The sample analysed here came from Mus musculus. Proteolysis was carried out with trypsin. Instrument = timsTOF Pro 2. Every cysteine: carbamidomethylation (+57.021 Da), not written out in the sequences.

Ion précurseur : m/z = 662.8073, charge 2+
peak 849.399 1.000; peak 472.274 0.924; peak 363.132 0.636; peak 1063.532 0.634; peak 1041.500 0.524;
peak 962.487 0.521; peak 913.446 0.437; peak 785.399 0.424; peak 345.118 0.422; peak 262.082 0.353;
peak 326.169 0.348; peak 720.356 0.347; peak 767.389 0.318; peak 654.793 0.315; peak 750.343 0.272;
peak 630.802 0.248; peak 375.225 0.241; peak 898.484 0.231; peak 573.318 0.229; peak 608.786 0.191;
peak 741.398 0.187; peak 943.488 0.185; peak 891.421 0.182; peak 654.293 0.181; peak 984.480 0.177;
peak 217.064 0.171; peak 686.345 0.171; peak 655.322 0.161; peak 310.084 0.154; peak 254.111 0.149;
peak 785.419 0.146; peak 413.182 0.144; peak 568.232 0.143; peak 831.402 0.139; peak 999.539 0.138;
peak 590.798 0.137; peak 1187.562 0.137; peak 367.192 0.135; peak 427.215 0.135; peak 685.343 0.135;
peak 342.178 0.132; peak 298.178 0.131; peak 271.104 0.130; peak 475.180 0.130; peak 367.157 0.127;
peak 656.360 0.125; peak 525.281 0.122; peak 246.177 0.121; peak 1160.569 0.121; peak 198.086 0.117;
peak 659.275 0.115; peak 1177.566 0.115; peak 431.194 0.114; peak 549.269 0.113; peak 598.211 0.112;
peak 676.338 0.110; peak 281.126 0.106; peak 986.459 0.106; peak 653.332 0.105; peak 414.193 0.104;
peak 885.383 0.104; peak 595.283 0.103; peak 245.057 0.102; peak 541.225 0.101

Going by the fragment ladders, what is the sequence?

The neutral mass is 1323.600 Da for the 2+ precursor at m/z 662.8073.

y ions read from the C-terminal end; the starting point is water plus a proton (19.018):
y2 246.177: +227.159 = a gap that may be K + V (this step gives no order)
y3 375.225: +129.048 = E
y4 472.274: +97.049 = P
y5 573.318: +101.044 = T
y6 720.356: +147.038 = M(+15.99)
y7 849.399: +129.043 = E
y8 962.487: +113.088 = L/I
y9 1063.532: +101.045 = T
y10 1177.566: +114.034 = N
From the final y ion to the whole peptide (MH+): 147.04 = M(+15.99)

Reading from the N-terminal end, the b series starts at a proton (1.007):
b2 262.082: +261.075 = a gap that may be C(+57.02) + T, or M(+15.99) + N (this step gives no order)
b3 363.132: +101.050 = T

Reading, N- to C-terminus: M(ox)NTLEM(ox)TPE(227.159 Da) (unresolved stretches are given as masses). Each L may be isoleucine.

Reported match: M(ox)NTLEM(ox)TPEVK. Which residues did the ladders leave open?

227.159 Da is VK, whose residues add up to 227.163.
The peptide's calculated mass is 1323.605 Da.

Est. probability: 0.99
Annotated peaks: 246.177 = y2 +VK, 375.225 = y3 +E, 472.274 = y4 +P, 573.318 = y5 +T, 720.356 = y6 +M(ox), 849.399 = y7 +E, 962.487 = y8 +L, 1063.532 = y9 +T, 1177.566 = y10 +N, 262.082 = b2 +M(ox)N, 363.132 = b3 +T, 656.360 = y6-64, 785.399 = y7-64, 831.402 = y7-18, 898.484 = y8-64, 1160.569 = y10-17, 198.086 = b2-64, 245.057 = b2-17, 345.118 = b3-18, 630.802 = precursor-64^2, 654.293 = precursor-17^2, 326.169 = internal PEV, 427.215 = internal TPEV, 475.180 = internal EM(ox)TP